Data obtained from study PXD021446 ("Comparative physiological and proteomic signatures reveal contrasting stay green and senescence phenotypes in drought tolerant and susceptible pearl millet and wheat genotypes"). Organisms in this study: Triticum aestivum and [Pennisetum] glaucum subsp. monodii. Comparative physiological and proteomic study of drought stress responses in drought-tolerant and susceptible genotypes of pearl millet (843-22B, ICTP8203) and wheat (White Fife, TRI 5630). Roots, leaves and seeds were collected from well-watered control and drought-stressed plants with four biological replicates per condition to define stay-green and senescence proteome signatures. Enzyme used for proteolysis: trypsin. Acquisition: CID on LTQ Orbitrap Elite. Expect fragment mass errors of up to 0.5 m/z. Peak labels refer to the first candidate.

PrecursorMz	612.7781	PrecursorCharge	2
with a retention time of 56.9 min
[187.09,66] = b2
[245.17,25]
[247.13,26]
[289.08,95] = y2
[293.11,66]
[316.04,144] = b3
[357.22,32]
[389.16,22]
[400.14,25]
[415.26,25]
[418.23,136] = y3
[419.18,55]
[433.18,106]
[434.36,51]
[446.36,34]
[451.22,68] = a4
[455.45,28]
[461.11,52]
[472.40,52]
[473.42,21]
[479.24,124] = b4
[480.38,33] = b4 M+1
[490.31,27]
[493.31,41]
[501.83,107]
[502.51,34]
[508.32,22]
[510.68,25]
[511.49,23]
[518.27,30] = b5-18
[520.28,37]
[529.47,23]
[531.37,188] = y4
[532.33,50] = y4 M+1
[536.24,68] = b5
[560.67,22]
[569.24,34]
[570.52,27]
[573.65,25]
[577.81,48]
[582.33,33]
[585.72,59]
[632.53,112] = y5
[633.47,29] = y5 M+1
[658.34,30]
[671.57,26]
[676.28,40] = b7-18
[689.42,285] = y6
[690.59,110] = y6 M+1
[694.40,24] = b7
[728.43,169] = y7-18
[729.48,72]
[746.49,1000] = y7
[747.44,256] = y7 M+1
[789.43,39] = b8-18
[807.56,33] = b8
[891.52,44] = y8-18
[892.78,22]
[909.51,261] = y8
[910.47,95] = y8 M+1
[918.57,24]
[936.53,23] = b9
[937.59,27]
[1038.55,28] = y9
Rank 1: ADEYGGTLENR
Est. probability: 99%
Lower-ranked matches: -
Modified residues: none; Monoisotopic mass: 1223.5418 Da; Bond coverage: 8 of 10; Order not fixed by the main ion series: A1-D2, N10-R11